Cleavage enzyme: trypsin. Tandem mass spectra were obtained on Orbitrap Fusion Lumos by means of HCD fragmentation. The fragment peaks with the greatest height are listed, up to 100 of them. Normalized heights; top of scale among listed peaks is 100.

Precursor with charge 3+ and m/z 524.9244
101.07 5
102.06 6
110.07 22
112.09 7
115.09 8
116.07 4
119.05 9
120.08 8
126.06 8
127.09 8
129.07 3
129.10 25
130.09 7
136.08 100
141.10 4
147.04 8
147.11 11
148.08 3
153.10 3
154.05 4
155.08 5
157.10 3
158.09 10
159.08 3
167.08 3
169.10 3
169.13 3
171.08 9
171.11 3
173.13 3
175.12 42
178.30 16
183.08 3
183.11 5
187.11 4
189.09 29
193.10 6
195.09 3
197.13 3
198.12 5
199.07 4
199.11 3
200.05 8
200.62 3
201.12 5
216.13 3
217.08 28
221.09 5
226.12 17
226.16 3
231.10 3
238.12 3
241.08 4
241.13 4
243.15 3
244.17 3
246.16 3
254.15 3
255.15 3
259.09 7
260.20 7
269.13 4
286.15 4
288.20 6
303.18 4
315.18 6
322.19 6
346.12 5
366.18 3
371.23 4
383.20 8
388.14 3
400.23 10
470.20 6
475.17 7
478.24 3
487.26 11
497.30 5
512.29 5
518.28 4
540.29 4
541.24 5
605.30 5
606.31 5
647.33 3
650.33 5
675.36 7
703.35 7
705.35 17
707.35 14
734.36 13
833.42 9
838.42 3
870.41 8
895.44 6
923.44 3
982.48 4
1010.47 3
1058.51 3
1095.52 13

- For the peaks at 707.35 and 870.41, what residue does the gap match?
  Subtraction gives 163.06, which matches the residue mass of tyrosine (Y) (163.06).

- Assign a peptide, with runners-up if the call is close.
  YGTRPQYGYSPQR
Estimated confidence: 99%

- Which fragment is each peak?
  136.08 [immonium Y]; 175.12 [y1]; 705.35 [y12^2]; 707.35 [y6]; 1095.52 [y9]; 487.26 [y4]; 158.09 [y1-17]; 400.23 [y3]; 383.20 [y3-17]; 870.41 [y7]; 675.36 [a6]; 112.09 [immonium R-17]; 703.35 [b6]; 193.10 [a2]; 315.18 [int. GTR]; 895.44 [a8]; 101.07 [immonium Q]; 221.09 [b2]; 650.33 [y5]; 303.18 [y2]; 286.15 [y2-17]; 200.62 [y3^2]; 478.24 [b4]; 923.44 [b8]

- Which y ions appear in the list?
  y1, y2, y3, y4, y5, y6, y7, y9 and y12.

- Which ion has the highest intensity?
  The peak at m/z 136.08 is immonium Y: the immonium ion of tyrosine.

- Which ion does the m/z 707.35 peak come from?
  The ion y6 accounts for m/z 707.35: the last 6 residues (GYSPQR), charge 1+.

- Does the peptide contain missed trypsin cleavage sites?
  It has none.